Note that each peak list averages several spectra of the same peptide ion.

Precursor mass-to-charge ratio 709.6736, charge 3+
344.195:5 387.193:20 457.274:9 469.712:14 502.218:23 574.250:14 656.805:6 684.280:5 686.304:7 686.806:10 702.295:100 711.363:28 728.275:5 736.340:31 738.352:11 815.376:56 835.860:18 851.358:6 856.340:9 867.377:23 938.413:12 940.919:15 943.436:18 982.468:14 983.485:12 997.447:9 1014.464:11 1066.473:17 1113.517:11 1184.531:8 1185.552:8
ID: FVPLPDSPEMAQLEADPDR
Confidence in the match: firm
Close rivals: none
PTMs: none; Chemical formula: C93H143N23O32S; Explained intensity: 64%; Stretches of unproven order: F1-V2, P5-S7, P8-E9, E14-A15, P17-R19
Peaks accounted for: 387.19 (y3) | 502.22 (y4) | 702.30 (y6) | 815.38 (y7) | 943.44 (y8) | 1014.46 (y9) | 686.30 (y12++) | 835.86 (y15++) | 940.92 (y17++) | 344.20 (b3) | 457.27 (b4) | 982.47 (b9) | 1113.52 (b10) | 684.28 (y6-H2O) | 997.45 (y9-NH3) | 686.81 (y12++ iso1) | 983.49 (b9 iso1)

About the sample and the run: The sample was obtained from Zea mays. The method of fragmentation was CID.